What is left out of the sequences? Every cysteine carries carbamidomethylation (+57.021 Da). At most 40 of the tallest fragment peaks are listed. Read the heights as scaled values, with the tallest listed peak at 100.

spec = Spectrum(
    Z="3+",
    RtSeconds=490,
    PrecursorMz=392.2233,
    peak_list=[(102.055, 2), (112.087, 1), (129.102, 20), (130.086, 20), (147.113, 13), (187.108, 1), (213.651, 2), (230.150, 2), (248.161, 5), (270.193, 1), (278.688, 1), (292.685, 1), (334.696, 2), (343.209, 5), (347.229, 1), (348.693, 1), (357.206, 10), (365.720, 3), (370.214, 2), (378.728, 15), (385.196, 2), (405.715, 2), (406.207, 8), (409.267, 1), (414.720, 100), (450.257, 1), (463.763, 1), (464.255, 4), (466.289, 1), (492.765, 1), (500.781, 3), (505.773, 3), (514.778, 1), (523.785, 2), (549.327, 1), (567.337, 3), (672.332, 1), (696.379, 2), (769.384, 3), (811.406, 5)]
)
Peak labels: 102.055 = imm(E); 112.087 = imm(R-NH3); 129.102 = y1-H2O; 130.086 = y1-NH3; 147.113 = y1; 213.651 = b3++; 230.150 = y2-H2O; 248.161 = y2; 270.193 = b2; 292.685 = b5++; 347.229 = y3; 348.693 = b6-NH3++; 357.206 = b6++; 405.715 = b7-H2O++; 406.207 = b7-NH3++; 409.267 = b3-NH3; 414.720 = b7++; 464.255 = b8++; 466.289 = b4-NH3; 505.773 = b9-H2O++; 514.778 = b9++; 567.337 = b5-NH3; 696.379 = b6-NH3; 811.406 = b7-NH3
Candidate: RLRGTEDVTK (99%)
Mods: none
Calculated monoisotopic mass: 1173.6466 Da
Protein's organism: Mus musculus
Order taken from the database: R1-L2, G4-T5

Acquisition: This sample is of Mus musculus origin. Sample conditions: fraction: SAX fraction pH 11. Proteolytic enzyme: trypsin. Ion dissociation was performed by HCD.